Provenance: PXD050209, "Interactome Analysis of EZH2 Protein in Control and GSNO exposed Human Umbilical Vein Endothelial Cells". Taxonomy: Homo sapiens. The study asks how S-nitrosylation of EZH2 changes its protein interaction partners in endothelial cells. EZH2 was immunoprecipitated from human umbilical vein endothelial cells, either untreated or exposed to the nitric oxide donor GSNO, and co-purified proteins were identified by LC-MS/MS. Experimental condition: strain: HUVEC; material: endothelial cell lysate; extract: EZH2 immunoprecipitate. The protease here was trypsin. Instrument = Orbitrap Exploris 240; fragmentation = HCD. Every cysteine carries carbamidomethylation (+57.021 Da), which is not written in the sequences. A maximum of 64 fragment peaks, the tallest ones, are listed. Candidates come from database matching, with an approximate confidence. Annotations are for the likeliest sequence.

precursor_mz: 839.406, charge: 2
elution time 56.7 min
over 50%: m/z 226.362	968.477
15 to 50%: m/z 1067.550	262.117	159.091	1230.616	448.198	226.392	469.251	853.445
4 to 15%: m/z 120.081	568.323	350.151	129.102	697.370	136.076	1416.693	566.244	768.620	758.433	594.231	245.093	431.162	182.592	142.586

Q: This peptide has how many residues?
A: 14 residues in total.

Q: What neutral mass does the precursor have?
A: Evaluating 2 × (m/z − 1.00728) gives 1676.797 Da.

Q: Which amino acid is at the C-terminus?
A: Lysine, i.e. K.

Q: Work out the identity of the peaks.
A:
| m/z | ion |
|---|---|
| 469.251 | y4 |
| 568.323 | y5 |
| 697.370 | y6 |
| 853.445 | y8 |
| 968.477 | y9 |
| 1067.550 | y10 |
| 1230.616 | y11 |
| 1416.693 | y12 |
| 262.117 | b2 |
| 448.198 | b3 |
| 129.102 | y1-18 |
| 245.093 | b2-17 |
| 594.231 | b4-17 |
| 350.151 | internal-WY |
| 120.081 | immonium F |
| 136.076 | immonium Y |
| 159.091 | immonium W |

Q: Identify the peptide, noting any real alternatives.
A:
- FNWYVDGVEVHNAK, 99%

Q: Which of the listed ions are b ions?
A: b2 and b3.

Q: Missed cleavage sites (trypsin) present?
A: Count: 0.